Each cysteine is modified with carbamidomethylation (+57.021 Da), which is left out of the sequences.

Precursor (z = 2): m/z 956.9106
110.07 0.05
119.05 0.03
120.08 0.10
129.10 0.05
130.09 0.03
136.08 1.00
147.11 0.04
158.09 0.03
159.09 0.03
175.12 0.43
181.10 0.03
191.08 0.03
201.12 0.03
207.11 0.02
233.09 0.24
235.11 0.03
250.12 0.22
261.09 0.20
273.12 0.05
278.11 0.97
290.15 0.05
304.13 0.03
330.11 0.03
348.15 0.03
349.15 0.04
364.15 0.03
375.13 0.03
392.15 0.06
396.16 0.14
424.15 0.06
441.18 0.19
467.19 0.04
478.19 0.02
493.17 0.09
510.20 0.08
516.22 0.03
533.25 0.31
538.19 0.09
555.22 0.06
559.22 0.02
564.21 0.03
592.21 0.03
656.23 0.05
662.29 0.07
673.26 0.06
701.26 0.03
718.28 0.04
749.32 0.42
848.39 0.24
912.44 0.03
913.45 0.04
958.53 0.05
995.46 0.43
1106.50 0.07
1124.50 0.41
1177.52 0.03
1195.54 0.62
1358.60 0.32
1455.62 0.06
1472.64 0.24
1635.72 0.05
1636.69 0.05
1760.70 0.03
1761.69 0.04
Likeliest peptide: YNYNYAEFVSEGWDR (very strong)
Chemical formula: C88H113N21O28
Calculated monoisotopic mass: 1911.8064 Da
Explained intensity: 84%
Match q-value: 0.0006
Precursor neutral mass: 1911.807 Da
Stretches of unproven order: Y1-N2, G12-W13
Ions assigned:
120.08 → immonium F
136.08 → immonium Y
158.09 → y1-NH3
159.09 → immonium W
175.12 → y1
207.11 → int YA-CO
235.11 → int YA
250.12 → a2
261.09 → b2-NH3
273.12 → y2-NH3
278.11 → b2
290.15 → y2
348.15 → int AEF
349.15 → int NYA
364.15 → int YAE
392.15 → int NYN
424.15 → b3-NH3
441.18 → b3
478.19 → int NYAE
516.22 → y4-NH3
533.25 → y4
538.19 → b4-NH3
555.22 → b4
662.29 → y5
701.26 → b5-NH3
718.28 → b5
749.32 → y6
848.39 → y7
995.46 → y8
1106.50 → y9-H2O
1124.50 → y9
1177.52 → y10-H2O
1195.54 → y10
1358.60 → y11
1455.62 → y12-NH3
1472.64 → y12
1635.72 → y13

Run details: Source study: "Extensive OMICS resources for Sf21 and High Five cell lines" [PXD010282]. Species listed for the study: Spodoptera frugiperda and Trichoplusia ni. Experimental condition: strain: Sf21; material: cells; extract: tryptic peptides, high pH reversed-phase prefractionated; method: MaxQuant Andromeda peak list, HCD FTMS. The proteins were cleaved with trypsin. These are deconvoluted peaks, so an ion of higher charge, the precursor included, can appear at its 1+ m/z.